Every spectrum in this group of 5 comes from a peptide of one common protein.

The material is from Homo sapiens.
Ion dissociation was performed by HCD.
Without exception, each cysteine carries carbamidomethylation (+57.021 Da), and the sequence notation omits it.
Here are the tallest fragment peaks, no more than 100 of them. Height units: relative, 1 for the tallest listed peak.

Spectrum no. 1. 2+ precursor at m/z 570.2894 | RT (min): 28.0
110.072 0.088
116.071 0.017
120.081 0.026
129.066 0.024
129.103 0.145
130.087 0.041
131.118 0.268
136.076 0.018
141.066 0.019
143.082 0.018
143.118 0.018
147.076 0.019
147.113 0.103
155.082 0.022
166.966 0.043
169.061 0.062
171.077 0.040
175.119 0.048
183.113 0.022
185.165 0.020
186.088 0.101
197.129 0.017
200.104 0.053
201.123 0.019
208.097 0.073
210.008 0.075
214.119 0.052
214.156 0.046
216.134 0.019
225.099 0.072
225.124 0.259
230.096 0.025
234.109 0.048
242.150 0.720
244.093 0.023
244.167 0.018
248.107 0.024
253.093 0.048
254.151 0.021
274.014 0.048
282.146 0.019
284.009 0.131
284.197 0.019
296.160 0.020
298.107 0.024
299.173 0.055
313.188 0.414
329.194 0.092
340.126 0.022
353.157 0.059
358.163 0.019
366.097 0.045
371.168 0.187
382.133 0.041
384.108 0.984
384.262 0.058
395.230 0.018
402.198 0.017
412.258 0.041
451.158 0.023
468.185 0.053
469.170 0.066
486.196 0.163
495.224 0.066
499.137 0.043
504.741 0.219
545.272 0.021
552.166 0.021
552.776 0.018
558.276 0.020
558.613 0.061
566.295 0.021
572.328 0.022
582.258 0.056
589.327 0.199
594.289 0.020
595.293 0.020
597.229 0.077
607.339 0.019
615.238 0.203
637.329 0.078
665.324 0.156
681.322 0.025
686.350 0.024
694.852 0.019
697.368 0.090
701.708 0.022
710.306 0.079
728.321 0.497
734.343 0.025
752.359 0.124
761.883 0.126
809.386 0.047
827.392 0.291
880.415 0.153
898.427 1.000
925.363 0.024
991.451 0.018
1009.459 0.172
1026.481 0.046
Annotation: 147.076 [y(1)], 234.109 [y(2)], 371.168 [y(3)], 486.196 [y(4)], 615.238 [y(5)], 728.321 [y(6)], 827.392 [y(7)], 898.427 [y(8)], 1026.481 [y(9)], 242.150 [b(2)], 313.188 [b(3)], 412.258 [b(4)], 129.066 [y(1)-H2O], 353.157 [y(3)-H2O], 468.185 [y(4)-H2O], 469.170 [y(4)-NH3], 597.229 [y(5)-H2O], 710.306 [y(6)-H2O], 809.386 [y(7)-H2O], 880.415 [y(8)-H2O], 1009.459 [y(9)-NH3], 504.741 [y(9)-H2O(2+)], 225.124 [b(2)-NH3], 296.160 [b(3)-NH3], 395.230 [b(4)-NH3], 214.156 [a(2)], 384.262 [a(4)], 200.104 [internal QA], 225.099 [internal HS], 253.093 [internal DH], 284.197 [internal AVL], 299.173 [internal QAV], 340.126 [internal DHS], 358.163 [internal LED], 382.133 [internal EDH], 495.224 [internal LEDH], 110.072 [immonium H]
Putative peptide: IQAVLEDHSQ (very strong, 99%)

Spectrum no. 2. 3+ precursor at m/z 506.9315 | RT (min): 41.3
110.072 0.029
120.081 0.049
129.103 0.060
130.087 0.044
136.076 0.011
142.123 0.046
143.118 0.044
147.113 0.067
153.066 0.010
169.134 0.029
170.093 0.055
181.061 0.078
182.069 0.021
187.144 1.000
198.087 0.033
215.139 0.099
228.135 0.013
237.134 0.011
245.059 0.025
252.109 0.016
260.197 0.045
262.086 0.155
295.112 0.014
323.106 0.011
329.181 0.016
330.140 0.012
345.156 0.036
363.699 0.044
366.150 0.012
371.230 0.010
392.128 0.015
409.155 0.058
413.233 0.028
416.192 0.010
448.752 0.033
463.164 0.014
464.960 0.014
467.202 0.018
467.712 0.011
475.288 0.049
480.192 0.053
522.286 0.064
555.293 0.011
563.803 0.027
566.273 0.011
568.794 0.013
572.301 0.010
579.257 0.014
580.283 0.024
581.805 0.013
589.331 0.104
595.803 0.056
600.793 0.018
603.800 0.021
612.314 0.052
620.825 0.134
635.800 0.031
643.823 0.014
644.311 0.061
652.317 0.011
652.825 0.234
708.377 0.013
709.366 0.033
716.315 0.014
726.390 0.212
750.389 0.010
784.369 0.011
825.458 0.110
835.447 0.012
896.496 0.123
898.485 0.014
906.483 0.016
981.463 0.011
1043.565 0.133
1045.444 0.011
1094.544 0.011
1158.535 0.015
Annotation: 147.113 [y(1)], 260.197 [y(2)], 475.288 [y(4)], 589.331 [y(5)], 726.390 [y(6)], 363.699 [y(6)(2+)], 825.458 [y(7)], 413.233 [y(7)(2+)], 896.496 [y(8)], 448.752 [y(8)(2+)], 1043.565 [y(9)], 522.286 [y(9)(2+)], 595.803 [y(10)(2+)], 652.825 [y(11)(2+)], 709.366 [y(12)(2+)], 215.139 [b(2)], 329.181 [b(3)], 566.273 [b(10)(2+)], 129.103 [y(1)-H2O], 130.087 [y(1)-NH3], 371.230 [y(3)-NH3], 572.301 [y(5)-NH3], 708.377 [y(6)-H2O], 563.803 [y(10)-CH4SO(2+)], 620.825 [y(11)-CH4SO(2+)], 643.823 [y(11)-H2O(2+)], 644.311 [y(11)-NH3(2+)], 187.144 [a(2)], 228.135 [internal IN], 237.134 [internal VH], 252.109 [internal HN], 262.086 [internal NM[Oxidation]], 295.112 [internal M[Oxidation]F], 330.140 [internal NSQ], 366.150 [internal M[Oxidation]FA], 409.155 [internal NM[Oxidation]F], 467.202 [internal HNSQ], 480.192 [internal NM[Oxidation]FA], 110.072 [immonium H], 120.081 [immonium F]
Putative peptide: TINM[Oxidation]FAVHNSQLK (very strong, 99%)

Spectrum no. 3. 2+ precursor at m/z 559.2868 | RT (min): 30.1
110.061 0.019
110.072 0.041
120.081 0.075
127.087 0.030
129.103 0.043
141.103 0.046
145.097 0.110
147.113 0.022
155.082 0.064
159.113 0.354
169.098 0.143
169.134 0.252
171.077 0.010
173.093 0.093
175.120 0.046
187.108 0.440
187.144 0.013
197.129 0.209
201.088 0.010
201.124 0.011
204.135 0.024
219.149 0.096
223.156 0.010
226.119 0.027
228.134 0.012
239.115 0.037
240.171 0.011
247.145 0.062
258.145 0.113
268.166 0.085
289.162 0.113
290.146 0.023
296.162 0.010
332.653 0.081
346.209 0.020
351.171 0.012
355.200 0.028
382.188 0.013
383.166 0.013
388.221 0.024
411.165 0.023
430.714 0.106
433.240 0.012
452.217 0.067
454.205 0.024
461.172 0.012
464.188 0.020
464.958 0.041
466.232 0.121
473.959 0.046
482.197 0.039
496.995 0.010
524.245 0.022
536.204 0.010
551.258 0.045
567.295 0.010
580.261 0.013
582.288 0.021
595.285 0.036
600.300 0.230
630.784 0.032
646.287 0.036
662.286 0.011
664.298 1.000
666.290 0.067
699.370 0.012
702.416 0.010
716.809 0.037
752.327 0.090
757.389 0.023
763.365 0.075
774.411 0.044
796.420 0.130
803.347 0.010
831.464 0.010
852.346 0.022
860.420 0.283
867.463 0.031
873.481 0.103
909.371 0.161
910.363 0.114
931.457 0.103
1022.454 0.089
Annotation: 147.113 [y(1)], 204.135 [y(2)], 351.171 [y(3)], 452.217 [y(4)], 664.298 [y(6)], 332.653 [y(6)(2+)], 763.365 [y(7)], 382.188 [y(7)(2+)], 860.420 [y(8)], 430.714 [y(8)(2+)], 931.457 [y(9)], 466.232 [y(9)(2+)], 187.108 [b(2)], 258.145 [b(3)], 355.200 [b(4)], 129.103 [y(1)-H2O], 388.221 [y(4)-CH4SO], 600.300 [y(6)-CH4SO], 646.287 [y(6)-H2O], 699.370 [y(7)-CH4SO], 796.420 [y(8)-CH4SO], 867.463 [y(9)-CH4SO], 169.098 [b(2)-H2O], 159.113 [a(2)], 169.134 [internal PV-CO], 197.129 [internal PV], 268.166 [internal VAP], 461.172 [internal PDTM[Oxidation]]
Putative peptide: SVAPVPDTM[Oxidation]GK (strong, 90%)

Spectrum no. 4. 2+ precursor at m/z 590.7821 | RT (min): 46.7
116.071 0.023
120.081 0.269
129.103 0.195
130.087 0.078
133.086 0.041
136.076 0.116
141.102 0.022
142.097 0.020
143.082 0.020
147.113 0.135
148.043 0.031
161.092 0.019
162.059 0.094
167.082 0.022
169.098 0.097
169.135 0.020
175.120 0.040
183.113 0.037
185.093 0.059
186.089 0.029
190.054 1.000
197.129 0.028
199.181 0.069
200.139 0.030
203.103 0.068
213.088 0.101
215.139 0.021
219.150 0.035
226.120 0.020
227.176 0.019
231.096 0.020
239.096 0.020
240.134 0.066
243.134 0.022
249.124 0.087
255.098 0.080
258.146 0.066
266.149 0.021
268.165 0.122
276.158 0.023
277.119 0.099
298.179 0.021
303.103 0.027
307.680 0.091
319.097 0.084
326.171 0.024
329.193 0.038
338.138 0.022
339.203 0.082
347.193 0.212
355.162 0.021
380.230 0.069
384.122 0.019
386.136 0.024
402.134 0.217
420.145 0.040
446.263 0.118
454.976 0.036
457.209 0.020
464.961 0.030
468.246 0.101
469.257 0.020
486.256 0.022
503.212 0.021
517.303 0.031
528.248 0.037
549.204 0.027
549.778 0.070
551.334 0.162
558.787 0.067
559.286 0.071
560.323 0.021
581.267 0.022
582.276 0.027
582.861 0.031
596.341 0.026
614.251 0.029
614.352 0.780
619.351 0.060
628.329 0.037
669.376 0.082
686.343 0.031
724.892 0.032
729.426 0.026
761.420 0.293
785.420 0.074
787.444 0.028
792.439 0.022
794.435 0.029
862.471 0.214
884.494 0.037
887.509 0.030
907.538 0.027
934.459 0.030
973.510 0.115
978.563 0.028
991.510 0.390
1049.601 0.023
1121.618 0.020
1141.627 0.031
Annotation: 147.113 [y(1)], 276.158 [y(2)], 347.193 [y(3)], 446.263 [y(4)], 517.303 [y(5)], 614.352 [y(6)], 307.680 [y(6)(2+)], 761.420 [y(7)], 862.471 [y(8)], 991.510 [y(9)], 190.054 [b(1)], 319.097 [b(2)], 420.145 [b(3)], 129.103 [y(1)-H2O], 130.087 [y(1)-NH3], 258.146 [y(2)-H2O], 596.341 [y(6)-H2O], 973.510 [y(9)-H2O], 255.098 [b(2)-CH4SO], 402.134 [b(3)-H2O], 503.212 [b(4)-CH4SO], 549.204 [b(4)-H2O], 162.059 [a(1)], 558.787 [precursor-CH4SO(2+)], 582.276 [precursor-NH3(2+)], 141.102 [internal PA-CO], 169.098 [internal PA], 203.103 [internal ET-CO], 213.088 [internal ET-H2O], 231.096 [internal ET], 249.124 [internal TF], 268.165 [internal PAV], 339.203 [internal PAVA], 468.246 [internal PAVAE], 120.081 [immonium F], 559.286 [precursor-CH4SO(2+) iso1]
Putative peptide: [Acetyl]-M[Oxidation]ETFPAVAEK (very strong, 99%)

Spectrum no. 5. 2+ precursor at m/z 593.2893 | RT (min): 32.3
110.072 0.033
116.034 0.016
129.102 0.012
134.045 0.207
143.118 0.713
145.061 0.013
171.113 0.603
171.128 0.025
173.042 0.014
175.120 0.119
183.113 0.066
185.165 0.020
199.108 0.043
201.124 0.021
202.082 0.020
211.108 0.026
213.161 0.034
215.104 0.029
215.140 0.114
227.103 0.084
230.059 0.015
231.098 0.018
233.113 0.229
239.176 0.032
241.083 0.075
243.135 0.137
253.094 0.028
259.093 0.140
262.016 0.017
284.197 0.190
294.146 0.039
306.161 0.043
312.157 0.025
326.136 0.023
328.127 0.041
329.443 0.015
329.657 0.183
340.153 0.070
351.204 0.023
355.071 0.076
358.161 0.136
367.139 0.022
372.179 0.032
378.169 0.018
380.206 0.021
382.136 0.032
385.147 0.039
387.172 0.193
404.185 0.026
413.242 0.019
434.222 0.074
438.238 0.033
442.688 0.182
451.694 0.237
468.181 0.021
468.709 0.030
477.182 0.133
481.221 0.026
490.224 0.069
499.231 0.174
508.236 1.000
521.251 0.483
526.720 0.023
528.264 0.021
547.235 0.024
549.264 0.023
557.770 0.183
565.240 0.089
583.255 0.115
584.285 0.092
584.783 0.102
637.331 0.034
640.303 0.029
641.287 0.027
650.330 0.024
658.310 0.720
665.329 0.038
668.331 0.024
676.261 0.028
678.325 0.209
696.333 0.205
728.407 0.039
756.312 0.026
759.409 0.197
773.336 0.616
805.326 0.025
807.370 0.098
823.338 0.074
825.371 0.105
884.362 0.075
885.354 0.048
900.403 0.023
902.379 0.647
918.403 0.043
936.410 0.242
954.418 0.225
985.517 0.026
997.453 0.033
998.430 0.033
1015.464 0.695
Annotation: 175.120 [y(1)], 306.161 [y(2)], 434.222 [y(3)], 521.251 [y(4)], 658.310 [y(5)], 329.657 [y(5)(2+)], 773.336 [y(6)], 387.172 [y(6)(2+)], 902.379 [y(7)], 451.694 [y(7)(2+)], 1015.464 [y(8)], 508.236 [y(8)(2+)], 557.770 [y(9)(2+)], 171.113 [b(2)], 284.197 [b(3)], 413.242 [b(4)], 528.264 [b(5)], 665.329 [b(6)], 640.303 [y(5)-H2O], 641.287 [y(5)-NH3], 756.312 [y(6)-NH3], 378.169 [y(6)-H2O(2+)], 884.362 [y(7)-H2O], 885.354 [y(7)-NH3], 442.688 [y(7)-H2O(2+)], 997.453 [y(8)-H2O], 998.430 [y(8)-NH3], 499.231 [y(8)-H2O(2+)], 143.118 [a(2)], 637.331 [a(6)], 584.285 [precursor-H2O(2+)], 185.165 [internal VL-CO], 213.161 [internal VL], 215.140 [internal LE-CO], 243.135 [internal LE], 253.094 [internal DH], 340.153 [internal LED-H2O], 358.161 [internal LED], 382.136 [internal EDH], 110.072 [immonium H], 584.783 [precursor-H2O(2+) iso1]
Putative peptide: AVLEDHSQMR (very strong, 99%)

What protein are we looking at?
Telomerase-binding protein EST1A (SMG6, Q86US8).

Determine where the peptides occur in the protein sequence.
METFPAVAEK (909-918), TINMFAVHNSQLK (944-956), SVAPVPDTMGK (1155-1165), IQAVLEDHSQ (1226-1235), AVLEDHSQMR (1228-1237).

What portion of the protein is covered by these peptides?
The covered part amounts to 46 of 1419 residues (3%).